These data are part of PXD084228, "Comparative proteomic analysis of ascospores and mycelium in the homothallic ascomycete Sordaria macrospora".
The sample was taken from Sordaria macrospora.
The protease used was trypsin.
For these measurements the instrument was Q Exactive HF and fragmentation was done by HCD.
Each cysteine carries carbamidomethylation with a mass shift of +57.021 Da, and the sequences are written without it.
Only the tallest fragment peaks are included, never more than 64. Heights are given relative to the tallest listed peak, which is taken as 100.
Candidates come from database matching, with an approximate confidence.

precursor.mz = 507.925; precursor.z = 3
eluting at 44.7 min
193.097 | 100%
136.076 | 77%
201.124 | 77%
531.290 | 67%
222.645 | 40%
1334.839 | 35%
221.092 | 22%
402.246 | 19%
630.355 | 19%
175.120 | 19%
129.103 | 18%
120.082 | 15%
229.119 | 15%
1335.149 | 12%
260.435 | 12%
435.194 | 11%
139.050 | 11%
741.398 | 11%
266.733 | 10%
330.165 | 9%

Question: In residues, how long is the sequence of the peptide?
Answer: 13 amino acid residues.

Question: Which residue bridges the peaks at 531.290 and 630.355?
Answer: Measured gap 99.065 versus residue mass 99.068: a match to valine (V).

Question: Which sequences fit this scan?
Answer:
  GYVDITDQVELNR [0.99]

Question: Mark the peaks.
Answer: [(136.076, "imm Y"), (175.120, "y1+"), (193.097, "a2+"), (201.124, "int(DI-CO)"), (221.092, "b2+"), (229.119, "int(DI)"), (330.165, "int(DIT)"), (402.246, "y3+"), (435.194, "b4+"), (531.290, "y4+"), (630.355, "y5+"), (741.398, "y6-NH3+")]

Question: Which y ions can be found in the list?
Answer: y1, y3, y4 and y5.

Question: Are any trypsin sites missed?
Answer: Missed sites: 0.

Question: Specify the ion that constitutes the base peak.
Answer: Identity of m/z 193.097: a2+ - the first 2 residues (GY), charge 1+, minus CO.

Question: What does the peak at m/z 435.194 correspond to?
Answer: The peak at m/z 435.194 belongs to b4+, i.e. the first 4 residues (GYVD), charge 1+.